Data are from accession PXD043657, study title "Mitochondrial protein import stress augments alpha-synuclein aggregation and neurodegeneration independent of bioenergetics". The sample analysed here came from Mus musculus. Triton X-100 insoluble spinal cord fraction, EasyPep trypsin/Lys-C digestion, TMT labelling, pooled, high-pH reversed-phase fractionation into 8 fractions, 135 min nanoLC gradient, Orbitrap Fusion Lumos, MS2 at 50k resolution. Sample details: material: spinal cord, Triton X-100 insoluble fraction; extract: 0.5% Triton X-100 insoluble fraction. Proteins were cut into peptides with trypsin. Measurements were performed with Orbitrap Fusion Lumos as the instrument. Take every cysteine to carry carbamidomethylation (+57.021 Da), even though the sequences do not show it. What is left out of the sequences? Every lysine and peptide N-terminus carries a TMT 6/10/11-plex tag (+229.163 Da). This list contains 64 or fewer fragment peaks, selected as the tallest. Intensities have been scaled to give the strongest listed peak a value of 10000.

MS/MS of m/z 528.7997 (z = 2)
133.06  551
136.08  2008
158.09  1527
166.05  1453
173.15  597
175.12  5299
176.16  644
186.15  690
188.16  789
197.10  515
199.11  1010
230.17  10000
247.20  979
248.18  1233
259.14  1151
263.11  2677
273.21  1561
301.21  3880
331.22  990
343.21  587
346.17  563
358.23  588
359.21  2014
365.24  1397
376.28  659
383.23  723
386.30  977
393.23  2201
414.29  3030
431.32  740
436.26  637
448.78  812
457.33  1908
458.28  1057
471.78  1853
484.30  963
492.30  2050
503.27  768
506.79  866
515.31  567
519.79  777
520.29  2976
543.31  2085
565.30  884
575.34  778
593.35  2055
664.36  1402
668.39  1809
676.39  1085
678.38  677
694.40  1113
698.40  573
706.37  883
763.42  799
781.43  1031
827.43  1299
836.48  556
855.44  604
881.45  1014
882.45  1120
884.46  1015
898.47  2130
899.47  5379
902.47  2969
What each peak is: y1 175.12 | y5 565.30 | y6 664.36 | b1 393.23 | b2 492.30 | b3 593.35 | b4 694.40 | b5 781.43 | y1-NH3 158.09 | y2-NH3 259.14 | y3-NH3 346.17 | b3-H2O 575.34 | b4-H2O 676.39 | b5-H2O 763.42 | a1 365.24 | prec-H2O²⁺ 519.79 | imm. Y 136.08 | whole tag 230.17
Best candidate: YVTTSTR (99%)
Modified residues: only the fixed ones; Intensity explained: 37%; Cleavages seen: 6 of 6; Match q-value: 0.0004; Protein: Vimentin (Vim, P20152); Position in protein: 30-36; Observed mass: 1055.585 Da; Order not shown by the fragments: none